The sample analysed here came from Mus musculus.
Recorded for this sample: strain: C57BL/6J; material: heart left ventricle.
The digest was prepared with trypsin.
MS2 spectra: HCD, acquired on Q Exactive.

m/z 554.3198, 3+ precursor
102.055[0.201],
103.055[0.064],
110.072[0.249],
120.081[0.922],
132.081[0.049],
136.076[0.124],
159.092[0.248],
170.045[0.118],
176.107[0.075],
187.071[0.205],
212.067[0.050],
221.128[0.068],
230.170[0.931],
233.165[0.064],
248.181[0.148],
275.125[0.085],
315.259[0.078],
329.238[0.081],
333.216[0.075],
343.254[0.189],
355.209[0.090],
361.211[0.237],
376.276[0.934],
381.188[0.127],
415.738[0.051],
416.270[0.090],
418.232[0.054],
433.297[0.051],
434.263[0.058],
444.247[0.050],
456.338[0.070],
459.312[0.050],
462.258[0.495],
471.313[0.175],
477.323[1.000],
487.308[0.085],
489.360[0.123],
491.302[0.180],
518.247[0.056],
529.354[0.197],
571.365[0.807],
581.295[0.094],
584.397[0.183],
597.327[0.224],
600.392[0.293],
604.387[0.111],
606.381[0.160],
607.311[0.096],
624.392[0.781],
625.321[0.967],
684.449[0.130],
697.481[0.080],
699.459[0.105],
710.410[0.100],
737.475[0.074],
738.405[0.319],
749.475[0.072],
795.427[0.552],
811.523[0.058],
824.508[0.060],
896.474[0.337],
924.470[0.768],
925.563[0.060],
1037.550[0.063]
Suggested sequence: [TMT6plex]-MTYIGEIFTK[TMT6plex], probability 0.99
Modifications: a TMT 6/10/11-plex tag on the N-terminus and a TMT 6/10/11-plex tag on K10 | Elemental formula: C72[13C]8H127N13[15N]2O20S | Precursor mass error: +3.9 ppm | Bond coverage: 9 of 9 | Precursor neutral mass: 1659.938 Da | Order not shown by the fragments: none
Assigned peaks: 102.055 is imm(E), 120.081 is imm(F), 136.076 is imm(Y), 187.071 is GE internal, 230.170 is intact tag, 333.216 is a1, 361.211 is b1, 376.276 is y1, 434.263 is a2, 444.247 is b2-H2O, 459.312 is y2-H2O, 462.258 is b2, 477.323 is y2, 597.327 is a3, 606.381 is y3-H2O, 607.311 is b3-H2O, 624.392 is y3, 625.321 is b3, 710.410 is a4, 737.475 is y4, 738.405 is b4, 795.427 is b5, 896.474 is a6, 924.470 is b6, 1037.550 is b7
Looks chimeric with: [TMT6plex]-IQLINNMLDK[TMT6plex], charge 3, m/z 554.00; its peaks: 471.313 is b2, 491.302 is y2, 584.397 is b3, 604.387 is y3, 697.481 is b4, 811.523 is b5, 925.563 is b6